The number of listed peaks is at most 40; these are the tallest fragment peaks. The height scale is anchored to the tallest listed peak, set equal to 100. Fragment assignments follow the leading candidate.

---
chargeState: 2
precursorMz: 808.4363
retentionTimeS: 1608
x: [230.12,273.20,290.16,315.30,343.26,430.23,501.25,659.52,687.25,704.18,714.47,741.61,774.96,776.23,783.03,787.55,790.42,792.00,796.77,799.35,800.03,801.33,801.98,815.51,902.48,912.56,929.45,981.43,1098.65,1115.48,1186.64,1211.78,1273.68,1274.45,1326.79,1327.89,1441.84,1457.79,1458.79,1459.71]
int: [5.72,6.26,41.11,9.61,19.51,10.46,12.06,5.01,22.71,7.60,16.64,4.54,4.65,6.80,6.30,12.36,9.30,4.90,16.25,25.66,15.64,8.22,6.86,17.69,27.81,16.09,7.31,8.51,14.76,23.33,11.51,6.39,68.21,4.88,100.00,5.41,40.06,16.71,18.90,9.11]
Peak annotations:
* 290.16 = y2 +DR
* 714.47 = y6
* 801.33 = y7 +S
* 929.45 = y8 +Q
* 1115.48 = y9 +W
* 1186.64 = y10 +A
* 1273.68 = y11 +S
* 343.26 = b1 +[TMT6plex]-I
* 430.23 = b2 +S
* 687.25 = b4 +AW
* 815.51 = b5 +Q
* 902.48 = b6 +S
* 1098.65 = b8 +PV
* 1211.78 = b9 +L
* 1326.79 = b10 +D
* 1441.84 = b11 +D
* 273.20 = y2-17
* 912.56 = y8-17
* 981.43 = b7-18
* 315.30 = a1
* 659.52 = a4
* 787.55 = a5
* 501.25 = b3 or y4-17
* 799.35 = precursor-18^2
* 1327.89 = b10 isotope
Call: [TMT6plex]-ISAWQSPVLDDR (confident, 99%)
Modified residues: a TMT 6/10/11-plex tag on the N-terminus
Bond coverage: 10 of 11
Protein match: Non-lysosomal glucosylceramidase (GBA2, Q9HCG7)
Protein's organism: Homo sapiens
Order not fixed by the main ion series: P7-V8

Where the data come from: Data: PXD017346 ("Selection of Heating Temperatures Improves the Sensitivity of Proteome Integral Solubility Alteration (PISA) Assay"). Species: Homo sapiens. Sample details: material: cell line lysate. Peptides were generated by digestion with trypsin. Peptides were fragmented with CID and the spectra were recorded on Orbitrap Fusion. Fragment tolerance: 0.5 m/z.